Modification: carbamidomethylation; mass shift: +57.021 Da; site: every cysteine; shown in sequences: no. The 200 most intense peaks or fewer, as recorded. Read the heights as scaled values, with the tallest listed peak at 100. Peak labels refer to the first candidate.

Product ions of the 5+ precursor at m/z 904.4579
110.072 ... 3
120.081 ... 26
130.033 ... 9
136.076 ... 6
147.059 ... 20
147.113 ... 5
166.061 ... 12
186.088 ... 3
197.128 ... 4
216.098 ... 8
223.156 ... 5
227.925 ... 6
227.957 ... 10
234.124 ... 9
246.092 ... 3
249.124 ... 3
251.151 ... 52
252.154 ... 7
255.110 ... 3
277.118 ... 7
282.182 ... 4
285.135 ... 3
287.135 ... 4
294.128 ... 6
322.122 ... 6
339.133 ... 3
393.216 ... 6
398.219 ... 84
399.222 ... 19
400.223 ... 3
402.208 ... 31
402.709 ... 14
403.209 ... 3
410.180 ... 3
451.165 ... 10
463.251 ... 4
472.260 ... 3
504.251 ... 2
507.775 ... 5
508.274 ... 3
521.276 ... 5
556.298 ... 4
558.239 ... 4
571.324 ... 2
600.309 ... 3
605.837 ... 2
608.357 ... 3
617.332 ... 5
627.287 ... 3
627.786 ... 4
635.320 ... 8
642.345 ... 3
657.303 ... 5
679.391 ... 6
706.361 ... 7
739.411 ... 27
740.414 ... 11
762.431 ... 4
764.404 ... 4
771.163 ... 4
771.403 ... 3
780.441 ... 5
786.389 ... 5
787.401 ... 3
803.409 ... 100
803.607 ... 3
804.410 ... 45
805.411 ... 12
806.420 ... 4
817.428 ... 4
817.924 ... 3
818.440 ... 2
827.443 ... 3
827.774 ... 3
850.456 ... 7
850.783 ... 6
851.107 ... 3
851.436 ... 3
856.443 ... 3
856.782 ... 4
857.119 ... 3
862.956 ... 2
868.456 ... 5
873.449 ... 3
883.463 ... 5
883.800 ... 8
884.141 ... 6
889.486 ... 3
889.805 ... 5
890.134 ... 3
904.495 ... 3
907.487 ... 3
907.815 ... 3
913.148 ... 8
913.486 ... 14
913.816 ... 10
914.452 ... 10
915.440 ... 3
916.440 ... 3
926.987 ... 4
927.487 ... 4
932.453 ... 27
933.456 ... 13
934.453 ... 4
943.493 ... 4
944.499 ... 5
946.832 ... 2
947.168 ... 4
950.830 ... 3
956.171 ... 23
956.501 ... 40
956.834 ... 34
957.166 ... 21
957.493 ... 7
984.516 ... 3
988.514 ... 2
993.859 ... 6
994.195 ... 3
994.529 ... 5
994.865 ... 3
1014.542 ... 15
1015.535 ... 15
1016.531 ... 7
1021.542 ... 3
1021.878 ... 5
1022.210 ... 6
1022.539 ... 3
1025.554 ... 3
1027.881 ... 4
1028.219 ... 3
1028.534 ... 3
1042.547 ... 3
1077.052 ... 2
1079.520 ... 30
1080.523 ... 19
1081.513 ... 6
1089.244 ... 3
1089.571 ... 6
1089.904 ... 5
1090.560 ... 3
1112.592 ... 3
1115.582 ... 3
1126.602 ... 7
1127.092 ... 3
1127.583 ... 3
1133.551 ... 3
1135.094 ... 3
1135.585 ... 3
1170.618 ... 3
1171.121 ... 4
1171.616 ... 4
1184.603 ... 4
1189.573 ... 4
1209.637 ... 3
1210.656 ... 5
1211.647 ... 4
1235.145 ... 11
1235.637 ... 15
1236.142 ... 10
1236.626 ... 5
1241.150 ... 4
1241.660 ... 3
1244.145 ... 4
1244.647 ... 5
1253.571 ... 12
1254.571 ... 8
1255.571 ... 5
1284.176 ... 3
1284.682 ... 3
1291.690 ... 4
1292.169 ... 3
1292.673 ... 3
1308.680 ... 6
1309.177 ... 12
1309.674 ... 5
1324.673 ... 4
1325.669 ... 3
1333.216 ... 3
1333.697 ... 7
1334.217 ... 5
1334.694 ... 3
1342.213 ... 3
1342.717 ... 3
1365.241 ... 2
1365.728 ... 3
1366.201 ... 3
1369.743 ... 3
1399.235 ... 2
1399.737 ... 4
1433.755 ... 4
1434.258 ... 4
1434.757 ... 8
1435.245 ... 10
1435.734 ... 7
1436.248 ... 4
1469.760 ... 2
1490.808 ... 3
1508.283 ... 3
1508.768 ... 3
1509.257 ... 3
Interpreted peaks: y7 (803.409), b3 (398.219), b2 (251.151), y7 M+1 (804.410), y7++ (402.208), y9 (1079.520), y8 (932.453), y7-CH4SO (739.411), immonium F (120.081), b3 M+1 (399.222), y9 M+1 (1080.523), b9 (1014.542), y7++ M+1 (402.709), y8 M+1 (933.456), y7 M+2 (805.411), y7-CH4SO M+1 (740.414), y5 (635.320), internal-TN (216.098), internal-FE (277.118), y6 (706.361), b2 M+1 (252.154), immonium Y (136.076), y3 (393.216), b6 (679.391), b7 (780.441), b9++ (507.775), internal-PLATYA (617.332), internal-PANQM[+15.9949]V (657.303), y8-CH4SO (868.456), y7-NH3 (786.389), y4 (521.276), b11 (1210.656), a2 (223.156), y1 (147.113), b8-H2O++ (463.251), internal-TNA (287.135), b7-H2O (762.431), y8 M+2 (934.453), b10++ (556.298), internal-PLA (282.182), y7 M+3 (806.420), internal-PV (197.128), internal-PANQM[+15.9949] (558.239), internal-HF (285.135), internal-FE-CO (249.124), internal-AEKA (400.223), b8++ (472.260), b22+++ (827.443), y7++ M+2 (403.209), internal-NA (186.088), b9++ M+1 (508.274), b22+++ M+1 (827.774), immonium H (110.072), b5 (608.357), y5-CH4SO (571.324), b11++ (605.837), y4-NH3 (504.251)
Best hit: IHFPLATYAPVISAEKAYHEQLTVAEITNACFEPANQM[+15.9949]VK, 90%
Modified residues: oxidation on M38 | Chemical formula: C204H313N51O61S2 | Mass error: +2.9 ppm | Cleavages seen: 18 of 39 | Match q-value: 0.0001 | Taxon: Mus musculus | Order not shown by the fragments: I1-H2, P4-L5, I12-L22, T23-C31, M38-V39

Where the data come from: Species in the dataset: Mus musculus and Heterocephalus glaber. Conditions of this sample: extract: in-gel tryptic digest. The digest was prepared with trypsin. Data were collected with HCD fragmentation on Orbitrap Exploris 480.